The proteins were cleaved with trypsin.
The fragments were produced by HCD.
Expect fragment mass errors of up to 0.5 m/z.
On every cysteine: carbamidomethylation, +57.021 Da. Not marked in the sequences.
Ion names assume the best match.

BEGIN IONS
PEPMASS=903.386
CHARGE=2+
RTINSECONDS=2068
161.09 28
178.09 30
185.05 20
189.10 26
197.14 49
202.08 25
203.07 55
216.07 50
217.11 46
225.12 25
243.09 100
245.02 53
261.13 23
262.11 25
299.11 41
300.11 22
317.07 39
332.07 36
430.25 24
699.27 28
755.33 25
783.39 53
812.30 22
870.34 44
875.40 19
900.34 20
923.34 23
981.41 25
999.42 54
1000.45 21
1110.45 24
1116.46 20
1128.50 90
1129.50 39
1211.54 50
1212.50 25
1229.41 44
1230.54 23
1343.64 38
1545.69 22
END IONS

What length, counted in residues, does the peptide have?
The peptide is 16 residues long.

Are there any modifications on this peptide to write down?
No, there is none to report.

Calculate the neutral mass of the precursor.
Subtract 1.00728 from the m/z and multiply the result by 2: 1804.757 Da.

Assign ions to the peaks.
- 243.09: y2-H2O+
- 1128.50: b10+
- 999.42: b9+
- 783.39: b7+
- 1211.54: b11-H2O+
- 1229.41: b11+
- 870.34: b8+
- 299.11: b3-H2O+
- 1129.50: b10+ iso1
- 317.07: b3+
- 1343.64: b12+
- 161.09: a2+
- 189.10: b2+
- 755.33: a7+
- 981.41: b9-H2O+
- 430.25: b4+
- 1110.45: b10-H2O+
- 261.13: y2+
- 1230.54: b11+ iso1
- 1545.69: b14+
- 1000.45: b9+ iso1

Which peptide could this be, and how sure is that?
TSQLTDHSEETNSDEL, 0.99

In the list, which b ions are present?
b2, b3, b4, b7, b8, b9, b10, b11, b12 and b14.

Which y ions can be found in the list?
y2.

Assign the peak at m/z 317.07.
m/z 317.07: b3+, the first 3 residues (TSQ), charge 1+.

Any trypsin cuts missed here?
It has none.